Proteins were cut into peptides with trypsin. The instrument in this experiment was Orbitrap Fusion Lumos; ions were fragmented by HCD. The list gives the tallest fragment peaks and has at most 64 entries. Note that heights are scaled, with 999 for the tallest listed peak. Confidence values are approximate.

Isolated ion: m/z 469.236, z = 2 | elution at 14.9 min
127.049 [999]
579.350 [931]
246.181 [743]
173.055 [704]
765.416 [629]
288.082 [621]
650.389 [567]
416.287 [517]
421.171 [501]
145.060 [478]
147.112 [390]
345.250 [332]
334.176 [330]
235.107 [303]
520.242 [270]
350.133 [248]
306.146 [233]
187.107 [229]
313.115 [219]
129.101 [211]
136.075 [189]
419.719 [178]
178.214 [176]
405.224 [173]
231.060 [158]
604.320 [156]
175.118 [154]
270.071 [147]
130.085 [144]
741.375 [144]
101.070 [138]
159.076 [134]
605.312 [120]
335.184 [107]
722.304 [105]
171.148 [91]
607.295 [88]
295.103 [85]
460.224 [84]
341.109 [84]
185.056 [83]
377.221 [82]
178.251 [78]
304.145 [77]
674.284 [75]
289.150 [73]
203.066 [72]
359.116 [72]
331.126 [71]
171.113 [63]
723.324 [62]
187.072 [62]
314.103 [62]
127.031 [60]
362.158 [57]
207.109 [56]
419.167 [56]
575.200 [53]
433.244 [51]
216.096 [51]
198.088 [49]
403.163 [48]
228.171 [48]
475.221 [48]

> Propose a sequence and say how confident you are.
GDDAYAVVK (99%)

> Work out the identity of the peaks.
579.350,y5
246.181,y2
173.055,b2
765.416,y7
288.082,b3
650.389,y6
416.287,y4
421.171,int(DAYA)
145.060,a2
147.112,y1
345.250,y3
334.176,int(YAV)
235.107,int(AY)
350.133,int(DAY)
306.146,int(AYA)
129.101,y1-18
136.075,imm. Y
231.060,int(DD)
270.071,b3-18
130.085,y1-17
159.076,int(DA-28)
460.224,p-18^2+
341.109,b4-18
674.284,b7-18
203.066,int(DD-28)
359.116,b4
331.126,a4
171.113,int(AV)
187.072,int(DA)
575.200,b6-18
433.244,int(YAVV)
228.171,y2-18

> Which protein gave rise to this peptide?
Uncharacterized protein (I4F81_010554, A0ACC3CD92, Pyropia yezoensis), residues 17 to 25.

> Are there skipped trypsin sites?
No missed sites.

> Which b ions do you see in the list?
b2, b3 and b4.